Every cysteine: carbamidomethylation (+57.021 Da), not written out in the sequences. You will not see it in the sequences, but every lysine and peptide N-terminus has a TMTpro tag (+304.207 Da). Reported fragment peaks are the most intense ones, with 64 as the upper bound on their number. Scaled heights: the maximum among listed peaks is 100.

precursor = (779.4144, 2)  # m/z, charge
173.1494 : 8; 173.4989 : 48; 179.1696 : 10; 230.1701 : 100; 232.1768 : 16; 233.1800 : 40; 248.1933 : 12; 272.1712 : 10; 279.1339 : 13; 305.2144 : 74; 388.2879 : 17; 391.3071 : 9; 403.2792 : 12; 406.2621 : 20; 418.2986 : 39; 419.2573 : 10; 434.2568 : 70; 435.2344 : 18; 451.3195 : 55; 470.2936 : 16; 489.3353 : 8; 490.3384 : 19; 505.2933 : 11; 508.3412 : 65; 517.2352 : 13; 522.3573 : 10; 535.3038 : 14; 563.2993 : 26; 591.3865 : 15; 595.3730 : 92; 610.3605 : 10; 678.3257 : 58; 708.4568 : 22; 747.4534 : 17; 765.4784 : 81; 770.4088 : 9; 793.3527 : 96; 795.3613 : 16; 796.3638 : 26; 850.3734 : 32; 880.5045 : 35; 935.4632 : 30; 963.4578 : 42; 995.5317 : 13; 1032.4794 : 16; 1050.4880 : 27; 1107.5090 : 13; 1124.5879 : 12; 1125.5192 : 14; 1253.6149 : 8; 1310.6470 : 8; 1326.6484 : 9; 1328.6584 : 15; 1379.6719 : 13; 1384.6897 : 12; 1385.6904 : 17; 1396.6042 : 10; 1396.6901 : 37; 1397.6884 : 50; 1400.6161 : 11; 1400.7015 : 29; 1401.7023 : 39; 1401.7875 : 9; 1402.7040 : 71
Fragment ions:
- 305.2144: whole tag
- 406.2621: a1
- 434.2568: b1
- 451.3195: y1
- 508.3412: y2
- 535.3038: a2
- 563.2993: b2
- 595.3730: y3
- 678.3257: b3
- 708.4568: y4
- 765.4784: y5
- 770.4088: prec-H2O^2+
- 793.3527: b4
- 850.3734: b5
- 880.5045: y6
- 935.4632: a6
- 963.4578: b6
- 995.5317: y7
- 1032.4794: b7-H2O
- 1050.4880: b7
- 1107.5090: b8
Proposed sequence: EEDDGLSGK [confident, 99%]
Calculated mass: 1556.8179 Da; Share of listed intensity explained: 50%; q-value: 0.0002; Source protein: Arginine-glutamic acid dipeptide repeats protein (Rere, Q62901); Protein positions: 560-568; Precursor neutral mass: 1556.814 Da

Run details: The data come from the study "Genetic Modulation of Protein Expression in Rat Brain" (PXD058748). Biological source: Rattus norvegicus. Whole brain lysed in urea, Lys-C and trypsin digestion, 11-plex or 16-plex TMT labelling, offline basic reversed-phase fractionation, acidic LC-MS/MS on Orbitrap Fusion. Proteins were digested with trypsin. Note that the data were acquired on Orbitrap Fusion with HCD fragmentation.